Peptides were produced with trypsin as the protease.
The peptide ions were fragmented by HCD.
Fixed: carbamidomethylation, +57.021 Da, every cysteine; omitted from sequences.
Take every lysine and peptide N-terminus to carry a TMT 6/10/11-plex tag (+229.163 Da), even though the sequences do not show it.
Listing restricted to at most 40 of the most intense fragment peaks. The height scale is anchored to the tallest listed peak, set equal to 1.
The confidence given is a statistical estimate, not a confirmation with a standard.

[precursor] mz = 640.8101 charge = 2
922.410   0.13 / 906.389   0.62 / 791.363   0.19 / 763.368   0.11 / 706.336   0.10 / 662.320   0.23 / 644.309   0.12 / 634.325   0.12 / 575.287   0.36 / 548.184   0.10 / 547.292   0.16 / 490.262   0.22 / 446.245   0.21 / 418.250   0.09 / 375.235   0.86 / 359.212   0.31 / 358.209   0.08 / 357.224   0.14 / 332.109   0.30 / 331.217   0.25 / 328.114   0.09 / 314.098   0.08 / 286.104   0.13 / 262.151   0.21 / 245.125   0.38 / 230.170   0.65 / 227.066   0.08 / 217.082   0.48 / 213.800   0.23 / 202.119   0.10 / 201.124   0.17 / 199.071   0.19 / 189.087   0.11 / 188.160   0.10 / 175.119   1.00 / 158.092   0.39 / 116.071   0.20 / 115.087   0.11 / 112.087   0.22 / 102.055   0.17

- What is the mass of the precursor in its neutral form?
  Evaluating 2 × (m/z − 1.00728) gives 1279.606 Da.

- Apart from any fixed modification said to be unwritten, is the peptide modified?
  Nope.

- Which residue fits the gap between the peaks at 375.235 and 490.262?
  Peak-to-peak difference 115.027; matches aspartate (D), residue mass 115.027.

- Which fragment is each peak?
  y1 (175.119), y2 (262.151), y3 (375.235), y4 (490.262), y6 (706.336), y8 (922.410), b1 (359.212), b2 (446.245), b3 (575.287), b4 (662.320), b5 (791.363), b6 (906.389), y1-NH3 (158.092), y2-NH3 (245.125), y3-H2O (357.224), y3-NH3 (358.209), b4-H2O (644.309), a1 (331.217), a2 (418.250), a3 (547.292), a4 (634.325), a5 (763.368), SE-CO internal (189.087), SE-H2O internal (199.071), IS internal (201.124), SE internal (217.082), SED-H2O internal (314.098), SED internal (332.109), imm(E) (102.055), imm(R-NH3) (112.087), intact tag (230.170)

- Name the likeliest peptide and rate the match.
  ESESEDISR - high, 99%

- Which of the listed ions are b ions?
  b1, b2, b3, b4, b5 and b6.

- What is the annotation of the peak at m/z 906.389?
  m/z 906.389 corresponds to b6, i.e. the first 6 residues (ESESED), charge 1+.

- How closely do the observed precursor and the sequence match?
  A theoretical m/z of 640.8120 puts the error at -3.0 ppm.